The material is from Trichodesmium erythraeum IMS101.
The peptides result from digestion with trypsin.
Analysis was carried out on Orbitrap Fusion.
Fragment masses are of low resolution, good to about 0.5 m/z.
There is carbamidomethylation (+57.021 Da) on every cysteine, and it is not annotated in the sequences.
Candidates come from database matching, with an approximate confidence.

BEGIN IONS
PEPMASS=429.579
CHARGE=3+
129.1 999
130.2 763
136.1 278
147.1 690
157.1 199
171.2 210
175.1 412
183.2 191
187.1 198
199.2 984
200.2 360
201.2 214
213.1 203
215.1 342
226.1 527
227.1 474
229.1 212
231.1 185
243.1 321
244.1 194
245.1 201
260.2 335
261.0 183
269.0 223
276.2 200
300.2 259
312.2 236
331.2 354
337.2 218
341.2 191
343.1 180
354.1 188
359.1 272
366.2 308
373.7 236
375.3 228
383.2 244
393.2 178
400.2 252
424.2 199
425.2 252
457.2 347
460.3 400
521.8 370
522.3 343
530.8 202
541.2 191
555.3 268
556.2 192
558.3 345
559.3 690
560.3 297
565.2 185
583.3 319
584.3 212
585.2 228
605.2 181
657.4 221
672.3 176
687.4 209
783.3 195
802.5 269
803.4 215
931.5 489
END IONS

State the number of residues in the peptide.
It has 11 residues.

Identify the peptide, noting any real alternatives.
LLEEDKVEALK
Estimated probability: 99%
Alternatives: nothing close

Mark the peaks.
129.1: y(1)-H2O; 147.1: y(1); 199.2: a(2); 243.1: y(2)-NH3 or b(4) 2+; 260.2: y(2); 331.2: y(3); 460.3: y(4); 530.8: y(9) 2+; 559.3: y(5); 560.3: y(5) iso1; 687.4: y(6); 802.5: y(7); 931.5: y(8)

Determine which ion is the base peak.
The ion y(1)-H2O accounts for m/z 129.1: the last residue (K), charge 1+ after loss of water.

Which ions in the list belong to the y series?
y1, y2, y3, y4, y5, y6, y7, y8 and y9.

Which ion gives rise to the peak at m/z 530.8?
At m/z 530.8: y(9) 2+, corresponding to the last 9 residues (EEDKVEALK), charge 2+.